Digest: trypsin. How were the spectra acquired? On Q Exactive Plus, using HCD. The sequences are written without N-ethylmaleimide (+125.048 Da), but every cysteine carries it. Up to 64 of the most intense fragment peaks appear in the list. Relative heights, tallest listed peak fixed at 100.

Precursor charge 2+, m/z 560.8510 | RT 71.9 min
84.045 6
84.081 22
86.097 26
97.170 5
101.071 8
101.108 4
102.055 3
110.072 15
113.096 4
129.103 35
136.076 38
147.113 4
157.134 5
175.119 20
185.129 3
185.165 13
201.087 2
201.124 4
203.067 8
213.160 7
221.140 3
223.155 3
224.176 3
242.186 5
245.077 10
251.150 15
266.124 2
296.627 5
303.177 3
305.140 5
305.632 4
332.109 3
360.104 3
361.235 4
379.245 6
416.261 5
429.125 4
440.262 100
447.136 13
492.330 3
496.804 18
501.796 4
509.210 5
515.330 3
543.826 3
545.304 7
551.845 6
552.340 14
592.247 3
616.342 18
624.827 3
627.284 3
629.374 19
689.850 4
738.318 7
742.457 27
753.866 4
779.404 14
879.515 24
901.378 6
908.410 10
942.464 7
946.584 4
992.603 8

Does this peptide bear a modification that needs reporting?
No, none to report.

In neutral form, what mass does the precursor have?
1119.687 Da. Working: subtract the proton mass 1.00728 from the m/z, then multiply by 2.

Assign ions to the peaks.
{"175.119": "y1", "515.330": "y4", "629.374": "y5", "742.457": "y6", "879.515": "y7", "440.262": "y7^2+", "992.603": "y8", "496.804": "y8^2+", "242.186": "b2", "379.245": "b3", "492.330": "b4", "946.584": "b8", "224.176": "b2-H2O", "361.235": "b3-H2O", "101.108": "a1", "551.845": "prec-H2O^2+", "552.340": "prec-NH3^2+", "185.165": "int. LV-CO", "213.160": "int. LV", "223.155": "int. LH-CO", "251.150": "int. LH", "84.045": "immonium Q-NH3", "84.081": "immonium K-NH3", "86.097": "immonium L/I", "101.071": "immonium Q", "110.072": "immonium H"}

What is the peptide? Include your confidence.
KLHLNQLVR
Conf.: 99%
Further peaks fit a co-eluting peptide: HQENTQYYAEIQR, 3+, precursor 560.60. Ions: b2 266.124, y2 303.177, y3 416.261, b4 509.210, y4 545.304, y5 616.342, b6 738.318, y6 779.404, b7 901.378, y7 942.464